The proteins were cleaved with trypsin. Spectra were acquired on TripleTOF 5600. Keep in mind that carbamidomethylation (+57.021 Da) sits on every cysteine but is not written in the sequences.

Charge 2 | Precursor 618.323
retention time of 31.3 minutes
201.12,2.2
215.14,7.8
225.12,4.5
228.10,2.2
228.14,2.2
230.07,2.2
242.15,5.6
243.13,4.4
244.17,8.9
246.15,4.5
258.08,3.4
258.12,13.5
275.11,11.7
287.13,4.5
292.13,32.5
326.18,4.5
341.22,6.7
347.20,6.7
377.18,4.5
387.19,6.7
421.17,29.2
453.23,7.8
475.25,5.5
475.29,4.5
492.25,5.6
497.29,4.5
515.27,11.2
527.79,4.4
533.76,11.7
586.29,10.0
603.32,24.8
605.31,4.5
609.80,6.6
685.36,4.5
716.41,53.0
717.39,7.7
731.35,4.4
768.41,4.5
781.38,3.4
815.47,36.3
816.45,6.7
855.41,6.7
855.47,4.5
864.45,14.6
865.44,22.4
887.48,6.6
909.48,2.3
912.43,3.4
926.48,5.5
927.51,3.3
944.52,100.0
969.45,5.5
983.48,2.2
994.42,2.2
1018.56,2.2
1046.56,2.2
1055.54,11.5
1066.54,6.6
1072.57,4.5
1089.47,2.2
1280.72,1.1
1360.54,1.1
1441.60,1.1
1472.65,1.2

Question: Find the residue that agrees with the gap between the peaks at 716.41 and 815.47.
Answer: It works out to 99.06, which fits valine (V) (residue mass 99.07).

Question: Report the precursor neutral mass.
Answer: 1234.631 Da, the result of (m/z minus 1.00728) times 2.

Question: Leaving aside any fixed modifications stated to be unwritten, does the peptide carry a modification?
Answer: No modifications to list.

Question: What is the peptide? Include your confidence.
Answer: YQEVLQQTAR 0.99

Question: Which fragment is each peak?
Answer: y5 (603.32) | y6 (716.41) | y7 (815.47) | y8 (944.52) | y9 (1072.57) | b2 (292.13) | b3 (421.17) | y5-NH3 (586.29) | y8-NH3 (927.51) | y9-NH3 (1055.54) | y9-H2O^2 (527.79) | b2-NH3 (275.11) | precursor-NH3^2 (609.80)

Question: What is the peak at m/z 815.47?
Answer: The peak at m/z 815.47 belongs to y7, i.e. the last 7 residues (VLQQTAR), charge 1+.